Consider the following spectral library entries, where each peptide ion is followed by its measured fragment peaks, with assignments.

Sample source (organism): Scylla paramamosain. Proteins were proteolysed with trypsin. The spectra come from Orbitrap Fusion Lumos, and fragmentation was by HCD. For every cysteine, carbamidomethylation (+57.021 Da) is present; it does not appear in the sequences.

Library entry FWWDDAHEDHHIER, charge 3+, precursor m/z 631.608
	110.071/10000 (H immonium)
	120.081/7832 (F immonium)
	127.087/995
	129.102/895
	130.065/2368
	132.081/1547
	136.076/1846
	147.092/883
	159.092/7964 (W immonium)
	170.060/940
	175.087/8086
	175.119/4924 (y1)
	183.113/692
	187.087/1498
	200.139/709
	201.123/687
	209.103/1024 (AH internal)
	223.155/1862 (HI-CO internal)
	235.119/679
	251.150/2844 (HI internal)
	275.125/873 (HH internal)
	304.162/1329 (y2)
	306.160/3176 (a2)
	334.155/906 (b2)
	362.182/1714 (HIE-H2O internal)
	380.193/1042 (HIE internal)
	382.136/1039 (HED internal)
	400.114/748
	417.246/1510 (y3)
	527.261/1869
	536.749/1293 (y8++)
	554.305/2389 (y4)
	572.268/897 (y9++)
	580.215/647
	677.348/1057
	691.364/5137 (y5)
	806.390/1904 (y6)
	935.433/2644 (y7)
	971.531/746
	1072.493/1023 (y8)
ID confidence: firm

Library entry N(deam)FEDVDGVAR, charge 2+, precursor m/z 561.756
	102.055/424 (E immonium)
	110.071/1025
	120.081/3057 (F immonium)
	127.087/537
	129.102/505
	130.065/414
	136.076/589
	158.092/431 (y1-NH3)
	172.076/256
	175.086/1137
	175.119/2220 (y1)
	178.303/661
	187.108/327 (DV-CO internal)
	187.144/276
	190.086/352
	201.123/219
	215.102/258 (DV internal)
	217.097/890
	218.081/211
	219.116/384
	227.066/299 (ED-H2O internal)
	229.129/900 (y2-NH3)
	234.123/603
	235.107/10000 (a2)
	245.077/336 (ED internal)
	245.092/374 (b2-H2O)
	246.156/781 (y2)
	249.123/248
	263.102/1365 (b2)
	272.124/466 (VDG internal)
	385.219/233 (y4-NH3)
	387.150/297 (DVDG internal)
	392.145/356 (b3)
	402.246/5474 (y4)
	517.272/2639 (y5)
	616.340/2844 (y6)
	731.367/3169 (y7)
	842.399/780 (y8-H2O)
	860.410/2988 (y8)
	1018.465/237
ID confidence: firm

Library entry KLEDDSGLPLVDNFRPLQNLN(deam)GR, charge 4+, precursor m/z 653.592
	110.071/5806
	120.081/3042 (F immonium)
	127.087/1383
	129.102/2371
	136.076/2172
	157.133/1562
	159.092/1311
	175.119/2571 (y1)
	178.305/1760
	183.149/4045 (LP-CO internal)
	201.123/994
	211.144/2629 (LP internal)
	232.140/10000 (y2)
	234.124/821
	243.134/770 (LE internal)
	251.150/822
	347.167/1606 (y3)
	386.215/768
	556.320/909
	608.333/916 (y10++)
	665.354/4385 (y11++)
	709.366/812 (y19+++)
	722.867/4561 (y12++)
	727.325/882 (b7-H2O)
	745.335/3918 (b7)
	756.438/930
	772.401/5293 (y13++)
	828.944/4385 (y14++)
	830.426/1644 (a8)
	840.408/755 (b8-H2O)
	843.467/1747
	858.419/4971 (b8)
	877.470/4597 (y15++)
	912.489/2598 (y8)
	1068.556/764 (b10)
	1098.568/1416
	1213.596/1500
	1312.664/1909 (y11-NH3)
	1425.750/916
	1522.799/1367
ID confidence: firm

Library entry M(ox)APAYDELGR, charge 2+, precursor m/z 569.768
	110.071/1796
	120.081/1290
	127.087/3367
	129.102/1456
	133.043/1349
	136.076/10000 (Y immonium)
	141.102/1136 (AP-CO internal)
	158.092/732 (y1-NH3)
	169.097/960 (AP internal)
	175.119/3320 (y1)
	178.302/759
	181.097/699
	191.085/3853 (a2)
	207.113/487
	219.080/663 (b2)
	224.103/544
	235.082/651
	252.109/841
	290.113/469
	315.112/453
	336.119/497
	341.193/411
	342.177/1353
	345.224/863 (y3)
	359.203/4644
	447.187/468 (PAYD internal)
	460.726/436 (y8++)
	472.287/3127
	474.266/1874 (y4)
	589.293/874 (y5)
	600.382/1521
	626.361/1379
	643.388/881
	752.356/2360 (y6)
	760.412/1866
	786.392/2201
	803.419/1334
	823.393/2307 (y7)
	920.446/4844 (y8)
	1001.469/821
ID confidence: good